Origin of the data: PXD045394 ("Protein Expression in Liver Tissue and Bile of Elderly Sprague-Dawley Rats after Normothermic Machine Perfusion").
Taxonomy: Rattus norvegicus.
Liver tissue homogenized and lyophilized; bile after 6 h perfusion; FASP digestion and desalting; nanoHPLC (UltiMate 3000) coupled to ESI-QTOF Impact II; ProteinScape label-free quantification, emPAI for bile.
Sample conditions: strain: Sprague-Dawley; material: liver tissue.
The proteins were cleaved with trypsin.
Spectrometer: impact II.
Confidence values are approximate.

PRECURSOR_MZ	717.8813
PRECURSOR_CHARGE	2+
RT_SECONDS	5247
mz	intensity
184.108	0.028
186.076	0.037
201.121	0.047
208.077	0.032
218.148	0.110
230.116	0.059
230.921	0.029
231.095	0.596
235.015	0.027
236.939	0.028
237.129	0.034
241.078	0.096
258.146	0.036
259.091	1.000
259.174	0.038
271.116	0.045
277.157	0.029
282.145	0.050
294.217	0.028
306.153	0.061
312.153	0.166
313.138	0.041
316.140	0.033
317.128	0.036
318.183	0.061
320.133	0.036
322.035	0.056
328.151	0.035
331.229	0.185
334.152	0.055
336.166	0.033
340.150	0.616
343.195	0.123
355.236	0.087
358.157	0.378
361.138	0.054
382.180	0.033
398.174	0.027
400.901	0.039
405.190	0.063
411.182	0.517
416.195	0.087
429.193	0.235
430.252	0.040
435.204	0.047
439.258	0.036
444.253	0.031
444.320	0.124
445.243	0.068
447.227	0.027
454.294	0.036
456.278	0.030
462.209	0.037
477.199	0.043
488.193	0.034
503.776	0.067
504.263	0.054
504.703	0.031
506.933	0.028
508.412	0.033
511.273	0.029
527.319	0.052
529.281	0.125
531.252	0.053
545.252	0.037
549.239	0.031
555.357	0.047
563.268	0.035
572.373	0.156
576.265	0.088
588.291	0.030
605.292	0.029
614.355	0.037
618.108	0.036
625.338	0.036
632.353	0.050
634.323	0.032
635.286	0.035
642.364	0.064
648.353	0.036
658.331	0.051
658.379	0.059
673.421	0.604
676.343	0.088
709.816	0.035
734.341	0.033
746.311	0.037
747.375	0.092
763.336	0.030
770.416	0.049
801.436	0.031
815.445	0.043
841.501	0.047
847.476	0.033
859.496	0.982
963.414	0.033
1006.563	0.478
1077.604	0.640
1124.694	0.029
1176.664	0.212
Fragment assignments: 218.15 is y2; 331.23 is y3; 444.32 is y4; 572.37 is y5; 673.42 is y6; 859.50 is y7; 430.25 is y7++; 1006.56 is y8; 1077.60 is y9; 1176.66 is y10; 259.09 is b2; 358.16 is b3; 429.19 is b4; 576.27 is b5; 201.12 is y2-NH3; 241.08 is b2-H2O; 340.15 is b3-H2O; 411.18 is b4-H2O; 231.10 is a2; 334.15 is int. FW; 343.20 is int. TQL; 405.19 is int. AFW; 456.28 is int. TQLL
Possible identities:
1. EEVAFWTQLLAK - 0.99
PTMs: none
Formula: C68H103N15O19
Explained intensity: 68%
Bond coverage: 9 of 11
Residues the ladder does not order: A11-K12